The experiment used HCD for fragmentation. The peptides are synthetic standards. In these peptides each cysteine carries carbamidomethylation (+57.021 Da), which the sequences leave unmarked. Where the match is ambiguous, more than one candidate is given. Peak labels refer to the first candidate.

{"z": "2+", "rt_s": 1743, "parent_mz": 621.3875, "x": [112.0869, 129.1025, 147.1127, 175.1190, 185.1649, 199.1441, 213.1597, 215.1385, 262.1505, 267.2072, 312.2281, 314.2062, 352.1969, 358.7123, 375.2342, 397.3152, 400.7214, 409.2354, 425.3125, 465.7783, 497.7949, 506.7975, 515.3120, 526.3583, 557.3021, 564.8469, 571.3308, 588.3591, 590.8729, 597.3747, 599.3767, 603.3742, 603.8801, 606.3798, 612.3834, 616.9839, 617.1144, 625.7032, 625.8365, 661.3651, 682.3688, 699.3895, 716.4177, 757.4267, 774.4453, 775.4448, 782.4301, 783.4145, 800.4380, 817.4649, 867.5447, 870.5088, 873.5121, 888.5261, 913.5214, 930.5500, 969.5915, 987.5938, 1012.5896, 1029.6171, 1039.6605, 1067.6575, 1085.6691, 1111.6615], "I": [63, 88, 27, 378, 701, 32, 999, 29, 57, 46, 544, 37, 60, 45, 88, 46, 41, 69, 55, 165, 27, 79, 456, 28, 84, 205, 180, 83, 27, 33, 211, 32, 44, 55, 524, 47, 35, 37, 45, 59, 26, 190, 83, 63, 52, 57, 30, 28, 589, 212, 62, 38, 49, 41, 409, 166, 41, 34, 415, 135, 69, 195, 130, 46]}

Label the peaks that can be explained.
175.1190 y1 +R | 262.1505 y2 +S | 375.2342 y3 +L | 588.3591 y5 +GR | 716.4177 y6 +Q | 358.7123 y6^2 | 817.4649 y7 +T | 409.2354 y7^2 | 930.5500 y8 +I | 465.7783 y8^2 | 1029.6171 y9 +V | 515.3120 y9^2 | 564.8469 y10^2 +V | 213.1597 b2 +LV | 312.2281 b3 +V | 425.3125 b4 +I | 526.3583 b5 +T | 867.5447 b8 +QGR | 1067.6575 b10 +LS | 571.3308 y5-NH3 | 699.3895 y6-NH3 | 800.4380 y7-NH3 | 400.7214 y7-NH3^2 | 913.5214 y8-NH3 | 1012.5896 y9-NH3 | 506.7975 y9-NH3^2 | 1111.6615 y10-NH3 | 185.1649 a2 | 397.3152 a4 | 1039.6605 a10 | 612.3834 p-H2O^2 | 199.1441 int(VV) | 215.1385 int(IT) | 314.2062 int(VIT) | 112.0869 imm R-NH3

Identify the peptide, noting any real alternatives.
LVVITQGRLSR
Confidence in the match: firm

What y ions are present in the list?
y1, y2, y3, y5, y6, y7, y8, y9 and y10.

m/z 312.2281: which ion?
The peak at m/z 312.2281 is assigned to b3, which represents the first 3 residues (LVV), charge 1+.

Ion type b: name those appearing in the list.
b2, b3, b4, b5, b8 and b10.

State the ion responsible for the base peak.
m/z 213.1597 is labelled b2, which refers to the first 2 residues (LV), charge 1+.